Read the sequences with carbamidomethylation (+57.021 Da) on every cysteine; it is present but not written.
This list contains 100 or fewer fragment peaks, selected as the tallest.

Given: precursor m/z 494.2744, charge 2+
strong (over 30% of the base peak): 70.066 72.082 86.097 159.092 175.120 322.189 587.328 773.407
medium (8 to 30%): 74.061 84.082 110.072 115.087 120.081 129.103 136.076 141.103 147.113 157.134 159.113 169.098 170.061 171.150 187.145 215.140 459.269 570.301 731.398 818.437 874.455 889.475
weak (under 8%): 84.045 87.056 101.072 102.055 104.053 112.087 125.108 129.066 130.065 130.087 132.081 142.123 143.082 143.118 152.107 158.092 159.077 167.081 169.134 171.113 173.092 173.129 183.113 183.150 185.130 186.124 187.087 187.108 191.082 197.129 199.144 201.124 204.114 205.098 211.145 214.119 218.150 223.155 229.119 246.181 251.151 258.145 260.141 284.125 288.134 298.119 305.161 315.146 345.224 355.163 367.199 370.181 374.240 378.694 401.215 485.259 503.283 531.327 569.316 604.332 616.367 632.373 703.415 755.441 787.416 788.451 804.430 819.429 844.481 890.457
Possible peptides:
- LTWQNAVR [0.99]
Elemental formula: C44H70N14O12
Monoisotopic mass: 986.5298 Da
Matched intensity: 42%
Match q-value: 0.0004
Protein match: Membrane dipeptidase (Peptidase family M19) (SRIMR7_24930, A0ABY3Z503)
Residues: 360-367
Measured neutral mass: 986.534 Da
What each peak is: 72.08 imm(V); 74.06 imm(T); 84.05 imm(Q-17); 86.10 imm(L/I); 87.06 imm(N); 101.07 imm(Q); 112.09 imm(R-17); 158.09 y1-17; 159.09 imm(W); 175.12 y1; 187.15 a2; 197.13 b2-18; 215.14 b2; 345.22 y3; 378.69 y6-17^2; 459.27 y4; 570.30 y5-17; 587.33 y5; 773.41 y6; 874.46 y7

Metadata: Source organism: Streptomyces rimosus subsp. rimosus. Conditions of this sample: material: cells. Digested with trypsin. Instrument | Q Exactive HF. Note that fragments of known charge are reported as if singly charged.